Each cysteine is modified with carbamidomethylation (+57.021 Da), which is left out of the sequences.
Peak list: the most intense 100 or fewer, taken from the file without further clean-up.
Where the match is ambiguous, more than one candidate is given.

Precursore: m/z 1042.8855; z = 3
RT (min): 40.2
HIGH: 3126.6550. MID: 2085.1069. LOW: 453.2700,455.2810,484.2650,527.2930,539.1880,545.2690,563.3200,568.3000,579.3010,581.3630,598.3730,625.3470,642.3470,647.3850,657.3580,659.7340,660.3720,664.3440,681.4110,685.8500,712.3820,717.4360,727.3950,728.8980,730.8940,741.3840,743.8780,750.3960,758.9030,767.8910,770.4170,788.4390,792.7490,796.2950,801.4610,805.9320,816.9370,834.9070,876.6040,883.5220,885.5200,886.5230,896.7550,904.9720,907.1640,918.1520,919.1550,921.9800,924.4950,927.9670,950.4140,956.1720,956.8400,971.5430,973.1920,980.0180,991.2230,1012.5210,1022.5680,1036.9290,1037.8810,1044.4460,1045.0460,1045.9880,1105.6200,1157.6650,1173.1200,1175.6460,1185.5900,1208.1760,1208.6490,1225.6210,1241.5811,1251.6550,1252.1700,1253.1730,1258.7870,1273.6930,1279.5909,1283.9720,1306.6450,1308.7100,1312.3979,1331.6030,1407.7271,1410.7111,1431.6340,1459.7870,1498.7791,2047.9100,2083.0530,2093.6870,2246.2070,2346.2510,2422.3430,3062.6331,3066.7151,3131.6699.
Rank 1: LFNHLSAVSESIQALGWVAM(+15.99)APKPGPYVK
Match confidence: 60%
Annotation:
y5 563.32
y6 +P 660.37
y8 +PK 885.52
y12 1273.69
y13 +W 1459.79
y14^2 +G 758.90
y18^2 971.54
y24^2 1251.66
y26^3 +HL 918.15
y27^3 +N 956.17
b5 625.35
b6 +S 712.38
b11 1185.59
b15^2 805.93
b19^2 1012.52
y11-NH3^2 579.30
y14-NH3^2 750.40
y28-NH3^2 1498.78
b23-NH3^2 1225.62
precursor 3126.66
y8 13C 886.52

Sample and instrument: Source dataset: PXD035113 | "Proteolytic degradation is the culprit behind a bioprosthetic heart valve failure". Taxon: Homo sapiens. Proteins were subjected to digestion with trypsin. Run on maXis.